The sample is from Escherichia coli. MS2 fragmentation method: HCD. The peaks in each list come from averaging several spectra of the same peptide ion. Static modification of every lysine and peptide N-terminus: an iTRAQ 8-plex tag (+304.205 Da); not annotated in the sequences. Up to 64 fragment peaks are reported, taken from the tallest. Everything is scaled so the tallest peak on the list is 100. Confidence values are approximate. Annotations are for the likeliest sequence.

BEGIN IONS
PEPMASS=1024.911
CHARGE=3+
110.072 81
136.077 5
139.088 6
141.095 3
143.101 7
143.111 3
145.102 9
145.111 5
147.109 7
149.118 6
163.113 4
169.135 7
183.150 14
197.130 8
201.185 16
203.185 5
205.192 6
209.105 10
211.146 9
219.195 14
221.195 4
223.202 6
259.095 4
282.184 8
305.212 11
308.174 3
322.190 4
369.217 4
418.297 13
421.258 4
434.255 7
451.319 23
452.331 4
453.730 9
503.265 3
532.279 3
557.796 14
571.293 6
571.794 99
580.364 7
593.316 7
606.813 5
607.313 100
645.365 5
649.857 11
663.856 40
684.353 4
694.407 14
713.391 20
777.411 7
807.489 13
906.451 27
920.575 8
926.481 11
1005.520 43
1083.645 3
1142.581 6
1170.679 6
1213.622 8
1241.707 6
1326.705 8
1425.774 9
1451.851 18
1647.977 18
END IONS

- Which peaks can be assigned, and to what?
  607.313  b8^2+
571.794  b7^2+
110.072  immonium H
1005.520  b6
663.856  b9^2+
906.451  b5
451.319  y1
713.391  b10^2+
1451.851  y10
1647.977  y12
694.407  y3
183.150  internal PI-CO
807.489  y4
305.212  tag ion
209.105  internal HA
1425.774  b10
211.146  internal PI
1326.705  b9
1213.622  b8
197.130  internal VP
282.184  internal PIA
920.575  y5
434.255  b1
169.135  internal VP-CO
580.364  y2
777.411  b4
1142.581  b7
1170.679  y7
1241.707  y8
136.077  immonium Y
645.365  internal PIASYL
322.190  internal HAI
421.258  internal VHAI
369.217  internal PIAS
452.331  y1 M+1
532.279  internal PIASY
308.174  internal VHA
1083.645  y6

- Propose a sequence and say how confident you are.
  ENTQEVHAIVPVPIASYLLNEK, 99%

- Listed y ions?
  y1, y2, y3, y4, y5, y6, y7, y8, y10 and y12.

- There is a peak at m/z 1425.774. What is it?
  m/z 1425.774 represents b10, namely the first 10 residues (ENTQEVHAIV), charge 1+.